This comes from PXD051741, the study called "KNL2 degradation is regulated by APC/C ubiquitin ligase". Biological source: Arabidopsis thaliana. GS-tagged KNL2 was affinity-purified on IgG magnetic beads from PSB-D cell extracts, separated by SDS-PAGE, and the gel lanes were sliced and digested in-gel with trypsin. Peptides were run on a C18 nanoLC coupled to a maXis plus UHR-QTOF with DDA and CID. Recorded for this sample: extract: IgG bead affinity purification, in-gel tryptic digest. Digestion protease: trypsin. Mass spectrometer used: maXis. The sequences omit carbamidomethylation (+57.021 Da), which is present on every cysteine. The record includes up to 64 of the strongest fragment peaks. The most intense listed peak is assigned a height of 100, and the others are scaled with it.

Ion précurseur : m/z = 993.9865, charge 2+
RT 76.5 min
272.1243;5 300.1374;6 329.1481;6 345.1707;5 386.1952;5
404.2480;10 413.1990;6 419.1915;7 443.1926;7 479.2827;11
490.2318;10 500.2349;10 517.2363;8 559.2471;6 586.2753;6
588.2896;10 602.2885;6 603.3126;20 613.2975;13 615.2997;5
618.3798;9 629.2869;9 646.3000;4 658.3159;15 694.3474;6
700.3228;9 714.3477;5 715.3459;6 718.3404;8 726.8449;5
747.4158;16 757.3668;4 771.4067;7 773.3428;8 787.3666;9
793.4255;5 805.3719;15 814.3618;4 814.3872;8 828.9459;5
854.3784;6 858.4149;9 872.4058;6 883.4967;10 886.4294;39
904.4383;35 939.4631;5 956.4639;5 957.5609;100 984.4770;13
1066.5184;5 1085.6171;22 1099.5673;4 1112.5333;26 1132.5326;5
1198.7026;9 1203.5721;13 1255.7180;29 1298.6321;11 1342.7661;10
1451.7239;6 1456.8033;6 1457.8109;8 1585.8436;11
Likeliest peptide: ISPDPIFLTSEASSVGGFY, more likely than not, 75%
Peak assignments: 329.1481 [y2 +FY] | 443.1926 [y4 +GG] | 629.2869 [y6 +SV] | 787.3666 [y8 +AS] | 413.1990 [b4] | 883.4967 [b8]